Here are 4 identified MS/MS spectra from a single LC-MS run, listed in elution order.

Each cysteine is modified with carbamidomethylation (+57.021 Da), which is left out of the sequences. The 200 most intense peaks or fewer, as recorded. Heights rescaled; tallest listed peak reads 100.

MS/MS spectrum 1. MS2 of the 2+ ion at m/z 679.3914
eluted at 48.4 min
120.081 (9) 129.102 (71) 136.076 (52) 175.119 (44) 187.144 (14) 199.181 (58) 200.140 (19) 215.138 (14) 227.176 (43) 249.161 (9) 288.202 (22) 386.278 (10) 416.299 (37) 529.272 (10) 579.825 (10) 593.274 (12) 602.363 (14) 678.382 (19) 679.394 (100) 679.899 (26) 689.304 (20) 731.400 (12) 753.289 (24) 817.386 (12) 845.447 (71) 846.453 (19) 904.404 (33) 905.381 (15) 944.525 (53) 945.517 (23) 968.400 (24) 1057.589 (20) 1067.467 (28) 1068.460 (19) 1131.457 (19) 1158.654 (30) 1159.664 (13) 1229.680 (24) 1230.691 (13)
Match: KATLVNEADKLR, 0.99
Calculated monoisotopic mass: 1356.7725 Da; Bonds covered: 10 of 11; Measured neutral mass: 1356.768 Da
Peak annotations:
ion	m/z
y1	175.119
int TL-CO	187.144
b2	200.140
int TL	215.138
y2	288.202
y3	416.299
y10^2+	579.825
y5	602.363
parent^2+	679.394
parent^2+ iso1	679.899
y6	731.400
y7	845.447
y7 iso1	846.453
y8	944.525
y9	1057.589
y10	1158.654
y10 iso1	1159.664
y11	1229.680
y11 iso1	1230.691

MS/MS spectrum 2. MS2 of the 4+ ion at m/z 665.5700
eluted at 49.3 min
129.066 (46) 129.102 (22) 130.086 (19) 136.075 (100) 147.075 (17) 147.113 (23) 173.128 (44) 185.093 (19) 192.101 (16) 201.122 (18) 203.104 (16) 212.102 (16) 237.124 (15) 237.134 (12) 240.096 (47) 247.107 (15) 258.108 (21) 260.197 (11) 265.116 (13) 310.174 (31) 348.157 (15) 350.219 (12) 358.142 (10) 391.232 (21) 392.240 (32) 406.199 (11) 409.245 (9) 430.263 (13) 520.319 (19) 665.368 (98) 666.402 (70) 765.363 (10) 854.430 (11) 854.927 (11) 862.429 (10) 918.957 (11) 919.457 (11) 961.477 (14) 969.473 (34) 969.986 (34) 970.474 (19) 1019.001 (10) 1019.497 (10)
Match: EQYTTVTEGTHIERPENQHVYK, 0.90
Calculated monoisotopic mass: 2658.2674 Da; Bonds covered: 8 of 21; Measured neutral mass: 2658.251 Da
Peak annotations:
ion	m/z
y1-H2O	129.102
y1-NH3	130.086
imm(Y)	136.075
y2-NH3^2+	147.075
y1	147.113
b2-H2O	240.096
b2	258.108
y2	310.174
y3-H2O	391.232
y3	409.245
y14^2+	854.430
y14^2+ iso1	854.927
y15^2+	918.957
y15^2+ iso1	919.457
y16^2+	969.473
y17^2+	1019.001
y17^2+ iso1	1019.497

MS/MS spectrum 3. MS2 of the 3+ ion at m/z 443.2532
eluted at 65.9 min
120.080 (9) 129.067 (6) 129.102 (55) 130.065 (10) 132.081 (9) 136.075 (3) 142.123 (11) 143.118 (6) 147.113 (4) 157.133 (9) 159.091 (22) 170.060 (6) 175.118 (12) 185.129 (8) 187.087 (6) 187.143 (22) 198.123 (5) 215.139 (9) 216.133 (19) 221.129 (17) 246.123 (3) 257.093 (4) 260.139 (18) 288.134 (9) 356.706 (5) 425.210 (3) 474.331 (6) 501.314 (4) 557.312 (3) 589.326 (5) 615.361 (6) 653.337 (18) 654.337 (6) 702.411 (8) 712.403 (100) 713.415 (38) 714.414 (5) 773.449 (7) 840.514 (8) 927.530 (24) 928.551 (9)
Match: ITWSKPNVNLR, 0.99
Calculated monoisotopic mass: 1326.7408 Da; Bonds covered: 7 of 10; Measured neutral mass: 1326.738 Da
Peak annotations:
ion	m/z
imm(W)	159.091
y1	175.118
a2	187.143
int SK-H2O	198.123
b2	215.139
int SK	216.133
int TW-CO	260.139
int TW	288.134
y6^2+	356.706
y4	501.314
y9^2+	557.312
y5	615.361
y6	712.403
y7	840.514
y8	927.530

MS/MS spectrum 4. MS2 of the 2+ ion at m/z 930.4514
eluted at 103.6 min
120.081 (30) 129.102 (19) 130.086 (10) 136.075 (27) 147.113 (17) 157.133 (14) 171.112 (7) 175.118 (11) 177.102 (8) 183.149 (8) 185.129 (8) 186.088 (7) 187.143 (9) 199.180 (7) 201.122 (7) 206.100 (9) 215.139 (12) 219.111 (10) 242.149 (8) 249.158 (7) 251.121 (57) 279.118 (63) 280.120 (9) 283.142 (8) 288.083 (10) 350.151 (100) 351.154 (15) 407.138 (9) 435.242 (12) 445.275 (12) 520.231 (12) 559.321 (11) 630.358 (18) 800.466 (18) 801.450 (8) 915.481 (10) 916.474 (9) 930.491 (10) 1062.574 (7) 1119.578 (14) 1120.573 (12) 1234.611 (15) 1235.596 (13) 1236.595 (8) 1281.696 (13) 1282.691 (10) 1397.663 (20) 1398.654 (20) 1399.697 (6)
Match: MFAIYDGFDGLANGQIK, 0.99
Calculated monoisotopic mass: 1858.8924 Da; Bonds covered: 12 of 16; Measured neutral mass: 1858.888 Da
Peak annotations:
ion	m/z
imm(F)	120.081
y1-H2O	129.102
y1-NH3	130.086
imm(Y)	136.075
y1	147.113
int AI-CO	157.133
int GL	171.112
int AI	185.129
int AN	186.088
int FA	219.111
int QI	242.149
a2	251.121
b2	279.118
b2 iso1	280.120
b3	350.151
b3 iso1	351.154
y4	445.275
y5	559.321
y6	630.358
y8	800.466
y9	915.481
y10	1062.574
y11	1119.578
y11 iso1	1120.573
y12	1234.611
y13	1397.663
y13 iso1	1398.654

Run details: Derived from Rattus norvegicus. The proteins had been digested by trypsin. Mass spectrometer used: Q Exactive.